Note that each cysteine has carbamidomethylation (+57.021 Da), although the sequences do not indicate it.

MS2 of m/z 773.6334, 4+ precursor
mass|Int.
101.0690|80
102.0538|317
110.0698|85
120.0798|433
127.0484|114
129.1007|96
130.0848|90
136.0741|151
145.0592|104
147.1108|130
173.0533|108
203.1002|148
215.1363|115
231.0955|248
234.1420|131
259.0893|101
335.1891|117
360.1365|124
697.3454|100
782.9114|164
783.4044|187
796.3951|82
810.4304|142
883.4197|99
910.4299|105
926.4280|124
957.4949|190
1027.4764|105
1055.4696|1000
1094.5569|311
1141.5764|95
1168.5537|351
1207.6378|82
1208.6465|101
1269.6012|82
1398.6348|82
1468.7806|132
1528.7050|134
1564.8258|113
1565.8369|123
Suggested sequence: GDSSIRYFEITEEPPYIHFLNTFTSK 0.99
Modified residues: none; Molecular formula: C143H207N33O44; Theoretical neutral mass: 3090.4975 Da; Taxon: Homo sapiens; Measured neutral mass: 3090.504 Da
Peaks accounted for: 102.05 = immonium E; 110.07 = immonium H; 120.08 = immonium F; 129.10 = y(1)-H2O; 130.08 = y(1)-NH3; 136.07 = immonium Y; 145.06 = a(2); 147.11 = y(1); 173.05 = b(2); 203.10 = internal-TE-CO; 215.14 = internal-IT; 231.10 = internal-TE; 234.14 = y(2); 259.09 = internal-EE; 335.19 = y(3); 360.14 = internal-TEE; 697.35 = y(6); 782.91 = y(13)++; 810.43 = y(7); 926.43 = b(8); 957.49 = y(8); 1027.48 = a(9); 1055.47 = b(9); 1094.56 = y(9); 1168.55 = b(10); 1207.64 = y(10); 1208.65 = y(10) 13C; 1269.60 = b(11); 1398.63 = b(12)

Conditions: This sample is of Homo sapiens origin. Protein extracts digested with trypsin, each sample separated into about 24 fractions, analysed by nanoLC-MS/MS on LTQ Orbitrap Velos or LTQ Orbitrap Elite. The protease here was trypsin. Peptide fragmentation: HCD.